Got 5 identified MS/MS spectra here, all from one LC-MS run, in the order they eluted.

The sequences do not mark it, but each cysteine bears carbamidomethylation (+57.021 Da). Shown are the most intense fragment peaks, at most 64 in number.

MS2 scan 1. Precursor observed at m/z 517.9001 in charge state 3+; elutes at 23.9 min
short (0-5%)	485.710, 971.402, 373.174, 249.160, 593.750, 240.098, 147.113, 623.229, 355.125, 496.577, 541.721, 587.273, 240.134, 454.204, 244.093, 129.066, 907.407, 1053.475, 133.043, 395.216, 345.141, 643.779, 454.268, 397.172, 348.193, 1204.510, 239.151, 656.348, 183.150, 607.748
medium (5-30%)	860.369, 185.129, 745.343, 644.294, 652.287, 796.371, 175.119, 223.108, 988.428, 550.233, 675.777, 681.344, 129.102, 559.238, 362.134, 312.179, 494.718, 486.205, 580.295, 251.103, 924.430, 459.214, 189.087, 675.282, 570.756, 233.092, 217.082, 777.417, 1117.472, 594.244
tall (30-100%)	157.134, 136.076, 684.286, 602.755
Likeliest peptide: AIYSEQDTGQM(ox)HR
Certainty: 0.99
Organism: Homo sapiens
Annotation: imm(Y) at 136.076, a2 at 157.134, y1 at 175.119, b2 at 185.129, int. SE-CO at 189.087, int. SE at 217.082, int. YS-CO at 223.108, int. YS-H2O at 233.092, int. QD at 244.093, int. YS at 251.103, y2 at 312.179, int. SEQ at 345.141, b3 at 348.193, y6 2+ at 373.174, y3-CH4SO at 395.216, y3 at 459.214, y8-H2O 2+ at 485.710, y8-NH3 2+ at 486.205, y8 2+ at 494.718, y9-H2O 2+ at 550.233, y9 2+ at 559.238, y10-CH4SO 2+ at 570.756, y5-CH4SO at 580.295, y4 at 587.273, y10-H2O 2+ at 593.750, y10-NH3 2+ at 594.244, y10 2+ at 602.755, y5 at 644.294, y11-CH4SO 2+ at 652.287, y11-H2O 2+ at 675.282, y11-NH3 2+ at 675.777, y6-CH4SO at 681.344, y11 2+ at 684.286, y6 at 745.343, y7-CH4SO at 796.371, y7 at 860.369, y8-CH4SO at 924.430, y8-NH3 at 971.402, y8 at 988.428, y9-CH4SO at 1053.475, y9 at 1117.472, y10 at 1204.510

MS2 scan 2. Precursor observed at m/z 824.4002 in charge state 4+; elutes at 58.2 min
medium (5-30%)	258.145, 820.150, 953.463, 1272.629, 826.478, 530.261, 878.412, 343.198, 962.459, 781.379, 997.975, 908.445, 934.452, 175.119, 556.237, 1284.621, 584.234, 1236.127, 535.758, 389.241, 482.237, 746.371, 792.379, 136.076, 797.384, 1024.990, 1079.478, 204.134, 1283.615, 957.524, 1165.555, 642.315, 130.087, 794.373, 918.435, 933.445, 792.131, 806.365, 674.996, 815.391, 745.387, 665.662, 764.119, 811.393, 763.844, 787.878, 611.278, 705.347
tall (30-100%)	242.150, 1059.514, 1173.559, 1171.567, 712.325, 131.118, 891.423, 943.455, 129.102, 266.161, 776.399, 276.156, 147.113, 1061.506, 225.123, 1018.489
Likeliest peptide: IQTESEHKPPVNGSYFAHVNPADGGCLLEK
Certainty: 0.99
Organism: Homo sapiens
Annotation: y1-H2O at 129.102, y1-NH3 at 130.087, imm(Y) at 136.076, y1 at 147.113, b2-NH3 at 225.123, b2 at 242.150, y2-H2O at 258.145, int. HK at 266.161, y2 at 276.156, b3 at 343.198, y3 at 389.241, int. SEHK at 482.237, y10 2+ at 530.261, b18 3+ at 674.996, y13 2+ at 705.347, y28 4+ at 764.119, y7 at 776.399, y22 3+ at 781.379, parent-NH3 4+ at 820.150, b25 3+ at 878.412, y8 at 891.423, b17-H2O 2+ at 934.452, b17 2+ at 943.455, b8 at 953.463, y9 at 962.459, y28 3+ at 1018.489, y19 2+ at 1024.990, y10 at 1059.514, y22 2+ at 1171.567, y11 at 1173.559, y12 at 1272.629

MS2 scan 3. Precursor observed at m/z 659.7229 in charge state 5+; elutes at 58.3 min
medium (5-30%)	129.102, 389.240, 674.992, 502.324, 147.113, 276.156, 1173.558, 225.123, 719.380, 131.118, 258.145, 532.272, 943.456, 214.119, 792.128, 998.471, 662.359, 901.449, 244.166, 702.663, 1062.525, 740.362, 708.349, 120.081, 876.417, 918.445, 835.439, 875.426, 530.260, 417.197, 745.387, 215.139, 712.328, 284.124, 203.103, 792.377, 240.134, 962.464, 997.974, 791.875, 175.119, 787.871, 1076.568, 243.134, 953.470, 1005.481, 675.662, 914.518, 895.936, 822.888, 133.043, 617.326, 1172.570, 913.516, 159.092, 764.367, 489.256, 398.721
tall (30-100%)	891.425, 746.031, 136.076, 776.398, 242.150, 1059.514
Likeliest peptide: IQTESEHKPPVNGSYFAHVNPADGGCLLEK
Certainty: 0.99
Organism: Homo sapiens
Annotation: imm(F) at 120.081, y1-H2O at 129.102, imm(C(cam)) at 133.043, imm(Y) at 136.076, y1 at 147.113, int. VN at 214.119, int. LE-CO at 215.139, b2-NH3 at 225.123, b2 at 242.150, int. LE at 243.134, y2-H2O at 258.145, y2 at 276.156, int. PAD at 284.124, y3 at 389.240, y4 at 502.324, y10 2+ at 530.260, y5 at 662.359, b18 3+ at 674.992, y6 at 719.380, b20 3+ at 746.031, y7 at 776.398, y8 at 891.425, y16 2+ at 895.936, b17 2+ at 943.456, b8 at 953.470, y9 at 962.464, y10 at 1059.514, y11 at 1173.558

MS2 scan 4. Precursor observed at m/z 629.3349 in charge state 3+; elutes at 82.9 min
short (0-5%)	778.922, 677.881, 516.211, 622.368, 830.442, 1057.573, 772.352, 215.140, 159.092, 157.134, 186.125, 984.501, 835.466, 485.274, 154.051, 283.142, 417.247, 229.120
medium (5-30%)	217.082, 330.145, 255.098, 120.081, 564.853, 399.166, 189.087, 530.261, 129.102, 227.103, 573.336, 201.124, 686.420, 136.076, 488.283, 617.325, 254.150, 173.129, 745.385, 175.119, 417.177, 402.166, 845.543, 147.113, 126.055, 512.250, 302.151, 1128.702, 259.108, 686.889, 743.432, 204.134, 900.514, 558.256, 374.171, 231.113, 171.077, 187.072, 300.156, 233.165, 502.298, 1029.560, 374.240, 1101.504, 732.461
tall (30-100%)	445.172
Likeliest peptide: SELN(deam)GKNIEDVIAQGIGK
Certainty: 0.85
Could also be: SELNGKN(deam)IEDVIAQGIGK - 0.15
Organism: Homo sapiens
Annotation, assuming the first: y1-H2O at 129.102, y1 at 147.113, y2-H2O at 186.125, a2 at 189.087, y2 at 204.134, b2 at 217.082, y4 at 374.240, y5-NH3 at 485.274, y5 at 502.298, y6 at 573.336, y7 at 686.420, y15 2+ at 778.922, y16 2+ at 835.466, y9 at 900.514, y10 at 1029.560, b10 at 1101.504

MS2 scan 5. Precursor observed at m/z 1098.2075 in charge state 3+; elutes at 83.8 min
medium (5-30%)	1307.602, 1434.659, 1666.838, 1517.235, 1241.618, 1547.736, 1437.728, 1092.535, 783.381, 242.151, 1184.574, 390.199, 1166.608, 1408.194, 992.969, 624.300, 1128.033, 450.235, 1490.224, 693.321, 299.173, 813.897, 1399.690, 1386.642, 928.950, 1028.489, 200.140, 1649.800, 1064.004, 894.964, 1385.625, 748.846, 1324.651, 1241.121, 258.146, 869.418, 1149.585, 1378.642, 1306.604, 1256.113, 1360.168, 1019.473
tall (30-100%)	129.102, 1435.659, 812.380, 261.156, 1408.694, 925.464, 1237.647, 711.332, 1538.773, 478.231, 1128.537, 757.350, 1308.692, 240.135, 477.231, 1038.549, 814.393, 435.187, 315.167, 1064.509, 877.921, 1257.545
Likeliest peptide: AKDYPAHTEEDKQIQTEAAQLLTSFSEKN
Certainty: 0.99
Organism: Homo sapiens
Annotation: b2 at 200.140, int. EK-H2O at 240.135, int. QI at 242.151, int. EK at 258.146, y2 at 261.156, b3 at 315.167, y3 at 390.199, a4 at 450.235, y4 at 477.231, b4 at 478.231, y5 at 624.300, b12 2+ at 693.321, y6 at 711.332, b13 2+ at 757.350, b7 at 783.381, y7 at 812.380, b14 2+ at 813.897, b14 2+ M+1 at 814.393, b15-NH3 2+ at 869.418, b15 2+ at 877.921, y8 at 925.464, b17 2+ at 992.969, b18-H2O 2+ at 1019.473, b18 2+ at 1028.489, y9 at 1038.549, b19 2+ at 1064.004, b19 2+ M+1 at 1064.509, parent-NH3 3+ at 1092.535, b20 2+ at 1128.033, b20 2+ M+1 at 1128.537, y10-NH3 at 1149.585, y10 at 1166.608, b21 2+ at 1184.574, y11 at 1237.647, b22 2+ at 1241.121, b22 2+ M+1 at 1241.618, b11 at 1257.545, y12 at 1308.692, b12 at 1385.625, b25-H2O 2+ at 1399.690, y25 2+ at 1408.194, b25 2+ at 1408.694, y13 at 1437.728, y14 at 1538.773, y15-NH3 at 1649.800, y15 at 1666.838

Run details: The sample was obtained from Homo sapiens. Recorded for this sample: clinical group: histologically normal; time: fetal; material: liver; extract: basic reversed-phase peptide fractionation; method: basic reversed-phase fractionation, LTQ Orbitrap Elite; fraction: 12. Ions fragmented via HCD.